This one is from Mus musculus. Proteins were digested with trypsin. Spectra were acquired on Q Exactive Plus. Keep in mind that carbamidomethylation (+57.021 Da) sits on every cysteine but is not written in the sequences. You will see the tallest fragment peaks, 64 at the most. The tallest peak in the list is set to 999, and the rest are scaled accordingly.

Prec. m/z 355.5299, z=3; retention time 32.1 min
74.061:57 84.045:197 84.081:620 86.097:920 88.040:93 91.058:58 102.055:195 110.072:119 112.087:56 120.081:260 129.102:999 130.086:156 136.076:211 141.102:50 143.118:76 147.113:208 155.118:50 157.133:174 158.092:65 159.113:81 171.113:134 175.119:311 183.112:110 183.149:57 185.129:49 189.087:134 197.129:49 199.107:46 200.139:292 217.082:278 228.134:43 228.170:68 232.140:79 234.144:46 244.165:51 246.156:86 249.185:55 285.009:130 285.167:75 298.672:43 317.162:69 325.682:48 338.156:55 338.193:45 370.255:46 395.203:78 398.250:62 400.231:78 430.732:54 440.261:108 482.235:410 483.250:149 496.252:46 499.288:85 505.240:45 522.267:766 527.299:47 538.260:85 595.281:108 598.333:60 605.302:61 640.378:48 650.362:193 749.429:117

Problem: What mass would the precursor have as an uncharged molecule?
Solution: It is 1063.568 Da, since (m/z − 1.00728) × 3 gives that value.

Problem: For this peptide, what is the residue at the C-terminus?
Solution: Arginine (R).

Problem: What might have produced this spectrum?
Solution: {"VSEVKPSYR": "99%"}

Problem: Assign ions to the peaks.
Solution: imm E-H2O 84.045, imm K-NH3 84.081, imm E 102.055, imm R-NH3 112.087, imm Y 136.076, y1-NH3 158.092, a2 159.113, y1 175.119, y5++ 325.682, y7-H2O++ 430.732, y4-NH3 505.240, y4 522.267, y5 650.362, y6 749.429

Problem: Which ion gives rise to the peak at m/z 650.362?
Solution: Ion y5 is the peak at m/z 650.362: the last 5 residues (KPSYR), charge 1+.

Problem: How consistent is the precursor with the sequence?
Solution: Theoretical m/z = 355.5293, thus error = +1.6 ppm.